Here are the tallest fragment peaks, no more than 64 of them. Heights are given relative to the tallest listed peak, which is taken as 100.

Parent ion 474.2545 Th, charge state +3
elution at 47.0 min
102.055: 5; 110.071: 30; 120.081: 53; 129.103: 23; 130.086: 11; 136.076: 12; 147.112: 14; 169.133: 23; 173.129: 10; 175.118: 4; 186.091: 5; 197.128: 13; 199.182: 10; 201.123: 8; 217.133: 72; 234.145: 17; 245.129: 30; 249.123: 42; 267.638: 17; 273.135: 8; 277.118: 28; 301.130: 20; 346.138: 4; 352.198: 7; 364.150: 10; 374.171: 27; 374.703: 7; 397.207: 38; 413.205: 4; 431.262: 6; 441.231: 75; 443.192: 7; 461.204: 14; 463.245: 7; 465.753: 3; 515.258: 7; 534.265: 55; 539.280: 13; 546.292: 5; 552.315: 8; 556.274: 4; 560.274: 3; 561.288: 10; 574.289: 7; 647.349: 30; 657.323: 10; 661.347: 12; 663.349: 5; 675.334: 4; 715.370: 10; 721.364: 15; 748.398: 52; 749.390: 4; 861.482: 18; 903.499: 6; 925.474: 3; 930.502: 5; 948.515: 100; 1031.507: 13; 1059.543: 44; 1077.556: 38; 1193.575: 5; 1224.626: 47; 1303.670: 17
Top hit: VPFESLTLHYSK 0.99
Modified residues: none
Elemental formula: C67H101N15O19
Calculated mass: 1419.7398 Da
Error: +1.3 ppm
Share of listed intensity explained: 88%
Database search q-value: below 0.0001
Annotated peaks:
102.055 → imm(E)
110.071 → imm(H)
120.081 → imm(F)
129.103 → y1-H2O
130.086 → y1-NH3
136.076 → imm(Y)
147.112 → y1
169.133 → a2
173.129 → SL-CO internal
197.128 → b2
201.123 → SL internal
217.133 → PF-CO internal
234.145 → y2
245.129 → PF internal
249.123 → FE-CO internal
267.638 → y4++
273.135 → HY-CO internal
277.118 → FE internal
301.130 → HY internal
346.138 → FES-H2O internal
352.198 → TLH internal
364.150 → FES internal
374.171 → PFE internal
374.703 → y6++
397.207 → y3
441.231 → y11+++
461.204 → PFES internal
465.753 → y8-H2O++
515.258 → TLHY internal
534.265 → y4
539.280 → y9++
560.274 → b5
574.289 → PFESL internal
647.349 → y5
661.347 → y11++
675.334 → PFESLT internal
748.398 → y6
861.482 → y7
930.502 → y8-H2O
948.515 → y8
1059.543 → y9-H2O
1077.556 → y9
1224.626 → y10
1303.670 → y11-H2O

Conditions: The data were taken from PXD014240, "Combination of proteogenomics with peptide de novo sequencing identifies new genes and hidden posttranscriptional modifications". The sample is from Sordaria macrospora. Recorded for this sample: strain: R19027 (wild type); genotype: wild type; genome: PRJNA391581; material: mycelium; time: 7 days; medium: BMM liquid medium; method: trypsin digestion, pH 8. The sample was digested using trypsin.